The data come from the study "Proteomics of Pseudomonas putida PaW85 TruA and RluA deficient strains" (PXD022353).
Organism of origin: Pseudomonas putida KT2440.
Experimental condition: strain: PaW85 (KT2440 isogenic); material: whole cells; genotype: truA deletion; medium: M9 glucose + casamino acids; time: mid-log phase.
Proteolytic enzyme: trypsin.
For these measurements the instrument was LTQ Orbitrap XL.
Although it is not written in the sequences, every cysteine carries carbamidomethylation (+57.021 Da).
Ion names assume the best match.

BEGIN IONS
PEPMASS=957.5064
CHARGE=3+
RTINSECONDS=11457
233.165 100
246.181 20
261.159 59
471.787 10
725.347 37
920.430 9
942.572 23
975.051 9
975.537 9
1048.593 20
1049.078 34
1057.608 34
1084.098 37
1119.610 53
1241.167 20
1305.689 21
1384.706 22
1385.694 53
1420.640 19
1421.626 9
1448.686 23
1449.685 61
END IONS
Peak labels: 246.181 is y2; 942.572 is y9; 471.787 is y9 2+; 1057.608 is y10; 975.051 is y18 2+; 1048.593 is y19 2+; 1084.098 is y20 2+; 1119.610 is y21 2+; 1241.167 is y23 2+; 1305.689 is y24 2+; 261.159 is b2; 233.165 is a2
Best match: LFENEAAFSHVLELNVDGAKQNVVVK
Est. probability: 0.65
Also possible: LFENEAAFSHVIELNVDGAKQNVVVK (0.20)
Leucine and isoleucine cannot be told apart here.